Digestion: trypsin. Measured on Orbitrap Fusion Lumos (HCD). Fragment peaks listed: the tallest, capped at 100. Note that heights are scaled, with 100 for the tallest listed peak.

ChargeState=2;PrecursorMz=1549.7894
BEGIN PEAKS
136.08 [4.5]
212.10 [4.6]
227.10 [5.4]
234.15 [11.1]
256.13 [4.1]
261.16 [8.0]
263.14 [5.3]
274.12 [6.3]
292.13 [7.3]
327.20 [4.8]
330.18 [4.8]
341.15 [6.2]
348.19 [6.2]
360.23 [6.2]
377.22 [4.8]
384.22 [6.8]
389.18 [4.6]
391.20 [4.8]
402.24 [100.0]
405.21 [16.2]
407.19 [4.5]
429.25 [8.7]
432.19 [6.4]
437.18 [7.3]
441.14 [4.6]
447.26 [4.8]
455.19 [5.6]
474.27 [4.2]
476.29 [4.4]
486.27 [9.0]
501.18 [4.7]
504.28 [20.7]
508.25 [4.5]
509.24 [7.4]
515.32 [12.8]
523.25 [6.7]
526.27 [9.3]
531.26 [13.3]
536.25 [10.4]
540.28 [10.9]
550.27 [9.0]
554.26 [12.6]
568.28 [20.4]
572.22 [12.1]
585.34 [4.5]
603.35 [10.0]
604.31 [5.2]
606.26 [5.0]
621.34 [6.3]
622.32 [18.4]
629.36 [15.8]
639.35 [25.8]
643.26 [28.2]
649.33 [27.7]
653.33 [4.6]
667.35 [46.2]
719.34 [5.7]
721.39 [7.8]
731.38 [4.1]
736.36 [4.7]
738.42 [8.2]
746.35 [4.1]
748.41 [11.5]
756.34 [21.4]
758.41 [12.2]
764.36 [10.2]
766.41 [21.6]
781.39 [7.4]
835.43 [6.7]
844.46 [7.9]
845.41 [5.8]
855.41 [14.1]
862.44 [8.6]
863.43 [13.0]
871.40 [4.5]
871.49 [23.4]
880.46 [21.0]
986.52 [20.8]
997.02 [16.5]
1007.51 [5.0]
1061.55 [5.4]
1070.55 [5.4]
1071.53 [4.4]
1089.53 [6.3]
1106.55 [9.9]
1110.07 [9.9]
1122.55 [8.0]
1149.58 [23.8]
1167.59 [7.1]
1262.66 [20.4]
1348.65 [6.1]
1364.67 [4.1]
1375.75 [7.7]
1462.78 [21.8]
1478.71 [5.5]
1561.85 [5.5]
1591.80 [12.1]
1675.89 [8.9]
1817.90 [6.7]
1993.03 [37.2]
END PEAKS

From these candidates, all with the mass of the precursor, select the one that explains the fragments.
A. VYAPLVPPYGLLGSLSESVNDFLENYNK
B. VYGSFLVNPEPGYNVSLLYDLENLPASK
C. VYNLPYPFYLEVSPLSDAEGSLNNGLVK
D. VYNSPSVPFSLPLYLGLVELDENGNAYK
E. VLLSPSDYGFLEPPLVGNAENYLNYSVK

Choice B (VYGSFLVNPEPGYNVSLLYDLENLPASK). Tally of matched b and y ions: 2 for A, 24 for B, 1 for C, 2 for D and 0 for E.

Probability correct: 99%
Peaks accounted for: y2 = 234.15, y4 = 402.24, y5 = 515.32, y6 = 629.36, y7 = 758.41, y8 = 871.49, y9 = 986.52, y10 = 1149.58, y11 = 1262.66, y12 = 1375.75, y13 = 1462.78, y14 = 1561.85, y15 = 1675.89, y18 = 1993.03, y18++ = 997.02, y19++ = 1061.55, y20++ = 1110.07, b2 = 263.14, b4 = 407.19, b5 = 554.26, b6 = 667.35, b7 = 766.41, b8 = 880.46, b10 = 1106.55, y4-H2O = 384.22, b4-H2O = 389.18, b5-H2O = 536.25, b6-H2O = 649.33, b7-H2O = 748.41, b8-H2O = 862.44, b8-NH3 = 863.43, b10-NH3 = 1089.53, a5 = 526.27, a6 = 639.35, a7 = 738.42, internal NP = 212.10, internal PE = 227.10, internal PAS = 256.13, internal FL = 261.16, internal GSF-H2O = 274.12, internal GSF = 292.13, internal LVN = 327.20, internal SFL-H2O = 330.18, internal NPE = 341.15, internal SFL = 348.19, internal FLV = 360.23, internal GSFL = 405.21, internal PGYN = 432.19, internal SFLV = 447.26, internal YGSF = 455.19, internal FLVN = 474.27, internal PGYNV = 531.26, imm Y = 136.08